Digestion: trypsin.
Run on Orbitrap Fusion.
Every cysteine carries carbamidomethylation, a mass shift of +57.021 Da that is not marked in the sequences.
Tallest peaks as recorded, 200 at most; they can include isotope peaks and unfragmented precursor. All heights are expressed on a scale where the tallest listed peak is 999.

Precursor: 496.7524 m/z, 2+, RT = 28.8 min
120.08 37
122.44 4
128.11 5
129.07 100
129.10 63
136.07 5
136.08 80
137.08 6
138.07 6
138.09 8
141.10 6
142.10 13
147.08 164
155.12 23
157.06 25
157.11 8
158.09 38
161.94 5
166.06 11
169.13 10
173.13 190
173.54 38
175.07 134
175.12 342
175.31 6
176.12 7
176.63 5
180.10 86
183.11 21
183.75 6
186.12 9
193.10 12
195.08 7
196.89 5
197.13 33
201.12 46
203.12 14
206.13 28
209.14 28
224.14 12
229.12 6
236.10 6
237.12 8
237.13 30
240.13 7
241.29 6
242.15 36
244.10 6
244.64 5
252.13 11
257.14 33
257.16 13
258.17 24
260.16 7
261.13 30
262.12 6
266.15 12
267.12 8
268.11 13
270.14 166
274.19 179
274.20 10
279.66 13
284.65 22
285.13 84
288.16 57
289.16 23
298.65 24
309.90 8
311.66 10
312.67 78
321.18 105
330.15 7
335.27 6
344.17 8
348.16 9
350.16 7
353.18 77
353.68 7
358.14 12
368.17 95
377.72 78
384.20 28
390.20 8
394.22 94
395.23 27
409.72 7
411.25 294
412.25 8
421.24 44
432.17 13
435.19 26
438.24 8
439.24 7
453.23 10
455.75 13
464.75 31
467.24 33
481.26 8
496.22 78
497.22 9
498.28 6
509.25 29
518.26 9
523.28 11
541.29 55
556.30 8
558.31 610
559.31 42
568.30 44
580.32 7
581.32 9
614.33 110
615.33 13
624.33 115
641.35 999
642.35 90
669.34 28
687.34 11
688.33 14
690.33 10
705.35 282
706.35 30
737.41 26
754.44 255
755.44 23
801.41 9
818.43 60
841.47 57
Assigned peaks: 175.12 [y1 +R]; 274.19 [y2 +V]; 411.25 [y3 +H]; 558.31 [y4 +F]; 279.66 [y4^2]; 705.35 [y5 +M[Oxidation]]; 353.18 [y5^2]; 818.43 [y6 +I]; 409.72 [y6^2]; 453.23 [y7^2 +S]; 175.07 [b2 +SS]; 288.16 [b3 +I]; 435.19 [b4 +M[Oxidation]]; 157.11 [y1-18]; 158.09 [y1-17]; 257.16 [y2-17]; 394.22 [y3-17]; 541.29 [y4-17]; 641.35 [y5-64]; 688.33 [y5-17]; 321.18 [y5-64^2]; 754.44 [y6-64]; 801.41 [y6-17]; 377.72 [y6-64^2]; 841.47 [y7-64]; 421.24 [y7-64^2]; 157.06 [b2-18]; 270.14 [b3-18]; 518.26 [b5-64]; 147.08 [a2]; 260.16 [a3]; 464.75 [parent-64^2]; 173.13 [internal-SI-28]; 183.11 [internal-SI-18]; 201.12 [internal-SI]; 209.14 [internal-HV-28]; 237.13 [internal-HV]; 257.14 [internal-FH-28]; 261.13 [internal-IM[Oxidation]]; 285.13 [internal-FH]; 330.15 [internal-SIM[Oxidation]-18]; 348.16 [internal-SIM[Oxidation]]; 384.20 [internal-FHV]; 432.17 [internal-M[Oxidation]FH]; 120.08 [imm. F]; 176.12 [y1 iso1]; 289.16 [b3 iso1]; 353.68 [y5^2 iso1]; 395.23 [y3-17 iso1]; 412.25 [y3 iso1]; 559.31 [y4 iso1]; 642.35 [y5-64 iso1]; 706.35 [y5 iso1]; 755.44 [y6-64 iso1]
Candidate sequences:
* SSIM[Oxidation]FHVR (prob. 99%)
Chemical formula: C43H69N13O12S
Theoretical neutral mass: 991.4909 Da
Precursor mass error: -0.7 ppm
Share of listed intensity explained: 76%
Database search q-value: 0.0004
Residues the ladder does not order: none